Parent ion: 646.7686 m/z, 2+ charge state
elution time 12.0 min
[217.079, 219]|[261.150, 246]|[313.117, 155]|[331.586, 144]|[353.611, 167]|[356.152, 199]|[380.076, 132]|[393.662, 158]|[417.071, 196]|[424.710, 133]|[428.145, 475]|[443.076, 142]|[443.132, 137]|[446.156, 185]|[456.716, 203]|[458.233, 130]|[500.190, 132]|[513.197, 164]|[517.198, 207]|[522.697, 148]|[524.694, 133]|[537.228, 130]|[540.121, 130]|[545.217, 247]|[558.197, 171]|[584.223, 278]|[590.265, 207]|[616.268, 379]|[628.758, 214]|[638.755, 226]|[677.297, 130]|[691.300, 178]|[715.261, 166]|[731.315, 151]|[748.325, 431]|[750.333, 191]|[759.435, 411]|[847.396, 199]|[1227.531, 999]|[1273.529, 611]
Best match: ESNDVGTGDENR (0.90)
PTMs: none | Chemical formula: C48H77N17O25 | Monoisotopic mass: 1291.5277 Da | Mass error: -3.9 ppm | Share of listed intensity explained: 26% | Cleavages seen: 4 of 11 | Measured neutral mass: 1291.523 Da | Order not fixed by the main ion series: E1-S2, N3-D4, T7-R12
Peaks accounted for: [(428.145, "b4-18"), (748.325, "y7"), (584.223, "b6-18"), (545.217, "b5"), (217.079, "b2"), (847.396, "y8"), (446.156, "b4"), (691.300, "y6"), (313.117, "b3-18")]

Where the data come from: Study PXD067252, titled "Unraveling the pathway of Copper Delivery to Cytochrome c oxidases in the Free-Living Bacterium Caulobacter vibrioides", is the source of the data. Sample from Caulobacter vibrioides NA1000. Sample details: strain: NA1000; material: whole cells. The peptides come from proteins digested with trypsin. Source instrument: timsTOF Pro.